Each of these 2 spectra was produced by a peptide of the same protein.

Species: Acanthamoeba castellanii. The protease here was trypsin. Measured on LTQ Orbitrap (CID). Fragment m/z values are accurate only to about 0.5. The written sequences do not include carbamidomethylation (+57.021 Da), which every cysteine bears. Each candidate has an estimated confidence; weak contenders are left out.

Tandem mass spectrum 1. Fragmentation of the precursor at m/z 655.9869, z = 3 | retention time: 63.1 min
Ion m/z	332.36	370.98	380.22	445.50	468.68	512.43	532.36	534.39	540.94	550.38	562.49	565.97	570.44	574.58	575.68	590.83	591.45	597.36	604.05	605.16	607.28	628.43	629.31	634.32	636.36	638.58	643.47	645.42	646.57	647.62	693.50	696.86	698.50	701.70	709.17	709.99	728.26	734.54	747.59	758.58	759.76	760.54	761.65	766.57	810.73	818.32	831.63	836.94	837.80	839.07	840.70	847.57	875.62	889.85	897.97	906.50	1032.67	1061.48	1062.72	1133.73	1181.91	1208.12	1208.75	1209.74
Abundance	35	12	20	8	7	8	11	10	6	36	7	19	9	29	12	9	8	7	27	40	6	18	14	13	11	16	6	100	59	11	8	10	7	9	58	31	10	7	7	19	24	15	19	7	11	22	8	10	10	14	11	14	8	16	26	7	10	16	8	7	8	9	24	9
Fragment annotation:
332.36,y3 +GQK
445.50,y4 +L
574.58,y5 +E
645.42,y6 +A
758.58,y7 +I
604.05,y11^2
709.17,y13^2 +PI
550.38,b5
831.63,b8 +PIA
1061.48,b10 +DD
1208.75,b11 +F
605.16,b11^2
696.86,b13^2 +IA
761.65,b14^2 +E
818.32,b15^2 +L
628.43,y6-NH3
532.36,b5-H2O
575.68,y5 isotope
1209.74,b11 isotope
Peptide matches:
- ATDDFPIADDFIAELGQK (confidence 99%)

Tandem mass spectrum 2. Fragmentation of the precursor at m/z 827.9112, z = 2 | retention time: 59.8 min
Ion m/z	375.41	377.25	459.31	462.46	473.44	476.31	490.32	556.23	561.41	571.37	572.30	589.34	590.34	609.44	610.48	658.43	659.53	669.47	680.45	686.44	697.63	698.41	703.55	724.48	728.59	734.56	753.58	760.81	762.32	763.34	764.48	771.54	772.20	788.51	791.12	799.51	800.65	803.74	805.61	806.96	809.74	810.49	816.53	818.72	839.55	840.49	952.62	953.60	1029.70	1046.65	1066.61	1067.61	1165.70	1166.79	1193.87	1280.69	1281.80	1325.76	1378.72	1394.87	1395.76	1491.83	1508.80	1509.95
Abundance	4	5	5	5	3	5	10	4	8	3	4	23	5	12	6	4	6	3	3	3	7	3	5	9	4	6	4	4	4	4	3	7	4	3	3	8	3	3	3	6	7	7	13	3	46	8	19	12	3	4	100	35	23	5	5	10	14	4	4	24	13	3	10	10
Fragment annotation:
462.46,y4
609.44,y5 +F
724.48,y6 +D
839.55,y7 +D
952.62,y8 +I
1066.61,y9 +N
1165.70,y10 +V
1280.69,y11 +D
1394.87,y12 +N
771.54,y13^2 +F
375.41,b3 +IFN
490.32,b4 +D
589.34,b5 +V
703.55,b6 +N
816.53,b7 +I
1046.65,b9 +DD
1395.76,b12 +FMA
1508.80,b13 +I
473.44,b4-NH3
571.37,b5-H2O
572.30,b5-NH3
686.44,b6-NH3
799.51,b7-NH3
1378.72,b12-NH3
1491.83,b13-NH3
561.41,a5
788.51,a7
590.34,b5 isotope
610.48,y5 isotope
800.65,b7-NH3 isotope
840.49,y7 isotope
953.60,y8 isotope
1067.61,y9 isotope
1166.79,y10 isotope
1509.95,b13 isotope
Peptide matches:
- IFNDVNIDDFMAIK (confidence 99%)

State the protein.
Inosineuridine preferring nucleoside hydrolase family protein (ACA1_391430, L8GQ41).

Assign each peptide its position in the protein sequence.
IFNDVNIDDFMAIK (58-71), ATDDFPIADDFIAELGQK (272-289).

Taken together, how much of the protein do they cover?
Of 385 residues, they cover 32 (8%).